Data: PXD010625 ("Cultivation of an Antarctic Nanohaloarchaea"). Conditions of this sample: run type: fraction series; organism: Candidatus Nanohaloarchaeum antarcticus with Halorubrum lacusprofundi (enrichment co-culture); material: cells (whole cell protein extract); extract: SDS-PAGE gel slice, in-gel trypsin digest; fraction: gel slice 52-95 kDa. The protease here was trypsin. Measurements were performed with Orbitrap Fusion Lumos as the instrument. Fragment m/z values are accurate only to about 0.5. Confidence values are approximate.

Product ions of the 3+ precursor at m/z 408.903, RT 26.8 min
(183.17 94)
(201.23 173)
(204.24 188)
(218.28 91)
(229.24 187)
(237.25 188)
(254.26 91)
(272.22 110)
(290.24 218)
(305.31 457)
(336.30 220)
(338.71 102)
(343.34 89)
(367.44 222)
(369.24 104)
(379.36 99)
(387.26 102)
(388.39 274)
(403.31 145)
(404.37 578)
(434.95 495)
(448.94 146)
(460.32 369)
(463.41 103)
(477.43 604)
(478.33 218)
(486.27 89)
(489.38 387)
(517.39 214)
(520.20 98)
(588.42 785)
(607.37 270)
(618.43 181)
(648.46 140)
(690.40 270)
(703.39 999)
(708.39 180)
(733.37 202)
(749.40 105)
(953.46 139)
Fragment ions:
204.24 → y2
305.31 → y3
404.37 → y4
517.39 → y5
618.43 → y6
237.25 → b2
336.30 → b3
607.37 → b6
708.39 → b7
387.26 → y4-NH3
460.32 → b5-H2O
690.40 → b7-H2O
379.36 → a4
403.31 → precursor-H2O 3+
Plausible peptides:
* VHVAAETLVTGK	0.99
Cleavages seen: 7 of 11 | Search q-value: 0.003 | Precursor neutral mass: 1223.687 Da | Order not fixed by the main ion series: V1-H2, A4-E6, G11-K12